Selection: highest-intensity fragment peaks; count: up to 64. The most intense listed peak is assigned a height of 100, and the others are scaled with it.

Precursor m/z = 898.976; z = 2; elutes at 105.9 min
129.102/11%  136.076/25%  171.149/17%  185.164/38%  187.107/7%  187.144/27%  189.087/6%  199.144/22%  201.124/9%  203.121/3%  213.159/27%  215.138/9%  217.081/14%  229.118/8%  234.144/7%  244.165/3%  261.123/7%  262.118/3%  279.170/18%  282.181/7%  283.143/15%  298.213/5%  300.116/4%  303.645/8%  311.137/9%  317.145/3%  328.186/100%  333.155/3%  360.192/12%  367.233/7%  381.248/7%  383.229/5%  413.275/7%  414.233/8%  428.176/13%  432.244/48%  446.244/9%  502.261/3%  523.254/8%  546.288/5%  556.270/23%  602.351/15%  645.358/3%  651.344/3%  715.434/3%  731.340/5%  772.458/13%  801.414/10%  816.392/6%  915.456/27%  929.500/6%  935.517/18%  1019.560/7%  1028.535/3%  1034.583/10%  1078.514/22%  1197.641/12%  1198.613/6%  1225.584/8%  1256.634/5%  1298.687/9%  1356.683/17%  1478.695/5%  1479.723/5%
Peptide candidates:
1) VIDLPSDQKPYVYFI	0.99
PTMs: none
Formula: C87H129N17O24
Theoretical neutral mass: 1795.9396 Da
Specificity: one end was not made by the enzyme
Stretches of unproven order: V1-I2, P5-Q8, P10-Y11, V12-Y13, F14-I15
Matched peaks:
- imm(Y), 136.076
- a2, 185.164
- b2, 213.159
- y2, 279.170
- int. PSD, 300.116
- b3, 328.186
- int. PYV, 360.192
- int. PSDQ, 428.176
- int. PYVY, 523.254
- int. PSDQK, 556.270
- y6, 801.414
- y7, 929.500
- b11, 1256.634
- y11, 1356.683

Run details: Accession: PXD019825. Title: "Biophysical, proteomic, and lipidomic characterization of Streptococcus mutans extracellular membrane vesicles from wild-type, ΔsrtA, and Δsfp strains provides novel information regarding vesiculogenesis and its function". The sample was obtained from Streptococcus mutans serotype C. Sample conditions: material: cytoplasmic membrane; medium: Terleckyj defined medium; genotype: srtA deletion. Protease: trypsin. The instrument was Q Exactive HF.